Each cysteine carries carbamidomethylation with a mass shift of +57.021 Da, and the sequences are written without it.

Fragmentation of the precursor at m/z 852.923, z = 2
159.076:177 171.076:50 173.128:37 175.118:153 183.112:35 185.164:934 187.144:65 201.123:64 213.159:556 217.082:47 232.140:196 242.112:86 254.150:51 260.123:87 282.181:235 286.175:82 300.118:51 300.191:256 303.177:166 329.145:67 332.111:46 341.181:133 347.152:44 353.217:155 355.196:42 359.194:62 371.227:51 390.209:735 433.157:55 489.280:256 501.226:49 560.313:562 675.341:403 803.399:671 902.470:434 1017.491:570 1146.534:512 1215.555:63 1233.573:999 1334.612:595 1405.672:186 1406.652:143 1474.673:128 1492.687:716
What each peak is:
  1233.573 y12
  185.164 a2
  390.209 y4
  1492.687 y15
  803.399 y8
  1334.612 y13
  1017.491 y10
  560.313 y6
  213.159 b2
  1146.534 y11
  902.470 y9
  675.341 y7
  300.191 b3
  489.280 y5
  282.181 b3-H2O
  232.140 y2
  159.076 int SA
  303.177 y3
  353.217 b4-H2O
  175.118 y1
  1474.673 y15-H2O
  260.123 int SAT
  242.112 int SAT-H2O
  201.123 int IS
  1215.555 y12-H2O
  433.157 int TSED
  371.227 b4
  217.082 int SE
  332.111 int SED
  173.128 int IS-CO
  183.112 int IS-H2O
Rank 1: VISATSEDVQDAVSAGR
Reliability: 99%
Not ruled out: none
PTMs: none | Chemical formula: C69H117N21O29 | Bond coverage: 15 of 16 | Observed mass: 1703.831 Da | Order not shown by the fragments: V1-I2

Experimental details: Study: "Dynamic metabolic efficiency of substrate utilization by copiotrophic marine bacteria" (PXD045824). Species listed for the study: Alteromonas macleodii and Ruegeria pomeroyi DSS-3. Conditions of this sample: strain: DSS-3; material: cells; medium: acetate. enzyme=trypsin. What were the spectra measured on? Orbitrap Fusion.